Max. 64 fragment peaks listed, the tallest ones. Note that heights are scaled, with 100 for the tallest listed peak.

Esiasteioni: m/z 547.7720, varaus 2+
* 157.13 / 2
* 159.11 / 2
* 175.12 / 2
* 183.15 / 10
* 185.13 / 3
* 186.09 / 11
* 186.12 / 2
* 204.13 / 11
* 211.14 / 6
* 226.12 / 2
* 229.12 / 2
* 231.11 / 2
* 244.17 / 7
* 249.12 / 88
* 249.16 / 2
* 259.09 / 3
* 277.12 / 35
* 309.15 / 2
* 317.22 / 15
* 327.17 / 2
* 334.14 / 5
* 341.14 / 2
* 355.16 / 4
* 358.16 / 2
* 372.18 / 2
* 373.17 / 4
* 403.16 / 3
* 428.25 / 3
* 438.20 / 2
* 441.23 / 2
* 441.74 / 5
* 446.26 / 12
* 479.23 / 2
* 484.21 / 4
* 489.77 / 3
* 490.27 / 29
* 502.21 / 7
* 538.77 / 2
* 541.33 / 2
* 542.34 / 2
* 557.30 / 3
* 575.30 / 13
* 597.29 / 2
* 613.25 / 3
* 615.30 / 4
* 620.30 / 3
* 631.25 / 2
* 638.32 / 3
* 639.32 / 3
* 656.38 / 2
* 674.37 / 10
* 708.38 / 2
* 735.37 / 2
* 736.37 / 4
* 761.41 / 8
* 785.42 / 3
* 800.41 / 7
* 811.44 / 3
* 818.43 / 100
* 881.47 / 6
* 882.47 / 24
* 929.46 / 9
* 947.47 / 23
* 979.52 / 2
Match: FEGSVEELGK 0.99
Formula: C48H75N11O18
Precursor error: +0.3 ppm
Share of listed intensity explained: 66%
Bonds covered: 8 of 9
Source protein: ADP-heptose synthase (rfaE, O66836)
Precursor neutral mass: 1093.529 Da
Residues whose order the peaks leave open: G9-K10
Fragment annotation: y2-H2O at 186.12, y2 at 204.13, VE internal at 229.12, a2 at 249.12, EE internal at 259.09, b2 at 277.12, y3 at 317.22, b3 at 334.14, VEE internal at 358.16, EEL internal at 372.18, EGSV internal at 373.17, b4-H2O at 403.16, y4-H2O at 428.25, y4 at 446.26, precursor-H2O++ at 538.77, y5-H2O at 557.30, y5 at 575.30, y6 at 674.37, y7 at 761.41, y8-H2O at 800.41, y8 at 818.43, y9-H2O at 929.46, y9 at 947.47

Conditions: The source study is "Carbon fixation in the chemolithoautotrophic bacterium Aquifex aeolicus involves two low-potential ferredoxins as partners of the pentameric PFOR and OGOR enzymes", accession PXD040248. Biological source: Aquifex aeolicus. Recorded for this sample: strain: VF5; material: cells; medium: SME mineral medium with H2/CO2 and thiosulfate; time: late exponential phase; extract: soluble fraction. The digestion used trypsin. Setup: Q Exactive, HCD.